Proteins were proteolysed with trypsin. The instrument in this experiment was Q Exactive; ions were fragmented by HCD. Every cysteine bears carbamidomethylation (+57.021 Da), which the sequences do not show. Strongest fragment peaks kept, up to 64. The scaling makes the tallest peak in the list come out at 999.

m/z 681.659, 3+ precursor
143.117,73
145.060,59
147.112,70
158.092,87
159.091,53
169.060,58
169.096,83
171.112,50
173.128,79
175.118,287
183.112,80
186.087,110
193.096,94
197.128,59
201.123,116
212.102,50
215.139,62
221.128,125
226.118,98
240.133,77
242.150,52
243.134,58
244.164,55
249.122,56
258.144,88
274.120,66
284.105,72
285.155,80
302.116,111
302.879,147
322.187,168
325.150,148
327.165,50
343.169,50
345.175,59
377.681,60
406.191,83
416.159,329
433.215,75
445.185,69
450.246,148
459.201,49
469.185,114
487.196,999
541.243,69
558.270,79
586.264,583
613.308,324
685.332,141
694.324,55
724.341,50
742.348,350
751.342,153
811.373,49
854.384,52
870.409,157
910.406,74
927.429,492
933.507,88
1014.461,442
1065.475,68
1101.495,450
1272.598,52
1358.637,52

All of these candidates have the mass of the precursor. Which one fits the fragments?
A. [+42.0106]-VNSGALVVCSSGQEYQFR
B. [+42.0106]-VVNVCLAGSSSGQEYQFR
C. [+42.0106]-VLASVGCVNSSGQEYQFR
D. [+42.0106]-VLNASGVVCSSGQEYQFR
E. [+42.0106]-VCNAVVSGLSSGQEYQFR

[+42.0106]-VCNAVVSGLSSGQEYQFR, listed as E. b and y ions matched: 9 for A, 9 for B, 9 for C, 9 for D and 15 for E.

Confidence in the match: strong, 90%
Annotation:
AV-CO internal: 143.117
SG internal: 145.060
y1-NH3: 158.092
AV internal: 171.112
LS-CO internal: 173.128
y1: 175.118
LS-H2O internal: 183.112
NA internal: 186.087
LS internal: 201.123
SGL-H2O internal: 240.133
SGL internal: 258.144
a2: 274.120
b2-H2O: 284.105
NAV internal: 285.155
b2: 302.116
y2: 322.187
SGLS internal: 345.175
b3: 416.159
y3-NH3: 433.215
CNAV internal: 445.185
y3: 450.246
a4: 459.201
b4-H2O: 469.185
b4: 487.196
a5: 558.270
b5: 586.264
y4: 613.308
b6: 685.332
y5-H2O: 724.341
y5: 742.348
b8-H2O: 811.373
y6: 870.409
y7-NH3: 910.406
y7: 927.429
y8: 1014.461
y9: 1101.495
y12: 1358.637